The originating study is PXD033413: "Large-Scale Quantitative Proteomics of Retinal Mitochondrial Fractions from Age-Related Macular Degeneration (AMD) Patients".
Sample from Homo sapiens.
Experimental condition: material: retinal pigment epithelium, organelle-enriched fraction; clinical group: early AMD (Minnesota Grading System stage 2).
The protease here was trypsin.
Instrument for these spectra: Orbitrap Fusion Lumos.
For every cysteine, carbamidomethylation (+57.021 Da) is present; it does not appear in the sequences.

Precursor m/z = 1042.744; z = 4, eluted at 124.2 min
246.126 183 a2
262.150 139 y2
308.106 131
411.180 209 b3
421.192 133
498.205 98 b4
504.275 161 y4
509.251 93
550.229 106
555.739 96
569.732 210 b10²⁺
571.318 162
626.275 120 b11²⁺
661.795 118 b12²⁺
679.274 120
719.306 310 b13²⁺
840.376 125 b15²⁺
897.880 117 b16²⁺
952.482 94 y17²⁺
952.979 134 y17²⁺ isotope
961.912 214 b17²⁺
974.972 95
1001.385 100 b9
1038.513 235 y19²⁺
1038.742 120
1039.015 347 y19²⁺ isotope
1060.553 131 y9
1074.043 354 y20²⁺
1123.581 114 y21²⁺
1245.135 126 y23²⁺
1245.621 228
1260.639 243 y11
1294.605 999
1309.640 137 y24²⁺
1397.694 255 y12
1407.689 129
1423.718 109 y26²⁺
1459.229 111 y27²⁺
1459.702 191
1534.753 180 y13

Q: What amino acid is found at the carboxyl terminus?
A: Residue: arginine (R).

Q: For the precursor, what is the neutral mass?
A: The m/z less the proton mass (1.00728), all multiplied by 4, is 4166.947 Da.

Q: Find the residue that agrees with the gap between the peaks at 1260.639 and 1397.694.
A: The spacing of 137.055 matches histidine (H), whose residue mass is 137.059.

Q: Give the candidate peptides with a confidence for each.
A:
1) CIHSGTDETHLADLEDQVATAAAQVHHAELQISDIESR (prob. 0.99)
Probable second peptide in the scan: CFIEEIPDETMVIGNYR (2+), giving 308.106: b2, 421.192: b3, 550.229: b4, 679.274: b5, 1294.605: y11, 1407.689: y12